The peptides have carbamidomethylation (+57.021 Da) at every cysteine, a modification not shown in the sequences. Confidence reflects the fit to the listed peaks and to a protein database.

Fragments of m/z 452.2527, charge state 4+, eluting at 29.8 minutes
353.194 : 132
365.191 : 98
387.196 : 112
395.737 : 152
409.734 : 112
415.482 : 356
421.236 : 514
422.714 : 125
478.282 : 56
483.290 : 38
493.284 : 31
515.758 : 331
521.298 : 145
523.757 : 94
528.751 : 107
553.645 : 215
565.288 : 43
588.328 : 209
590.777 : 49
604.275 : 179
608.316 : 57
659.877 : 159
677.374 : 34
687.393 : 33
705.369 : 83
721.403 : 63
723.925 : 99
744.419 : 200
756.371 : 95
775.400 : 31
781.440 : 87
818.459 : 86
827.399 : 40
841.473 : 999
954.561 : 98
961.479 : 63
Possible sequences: {"FPDKIGGHLPGVHYIR": "very strong"}
Modifications: none
Monoisotopic mass: 1804.9737 Da
Error: +4.4 ppm
Matched intensity: 58%
Bonds covered: 9 of 15
Order taken from the database: I5-H8, H13-R16
Peak assignments: y15++++ at 415.482, y7++ at 421.236, y14+++ at 521.298, y15+++ at 553.645, y4 at 588.328, y12++ at 659.877, y5 at 687.393, y13++ at 723.925, y6 at 744.419, y14++ at 781.440, y7 at 841.473, y8 at 954.561

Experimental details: Species sampled: Arabidopsis thaliana. The study asks how loss of ABC1 atypical kinases changes the protein composition of chloroplast plastoglobules and thylakoids in Arabidopsis. Wild type and null mutants abc1k1, abc1k3 and abc1k6 were grown on soil, and plastoglobule and thylakoid proteins were separated on two gels (biological replicates). Each lane was cut into gel slices and analysed by label-free LC-MS/MS. Recorded for this sample: strain: Col-0; time: 2.5 weeks growth; medium: soil, 16 hour photoperiod. Cleaved with trypsin. The measurements were made on Q Exactive.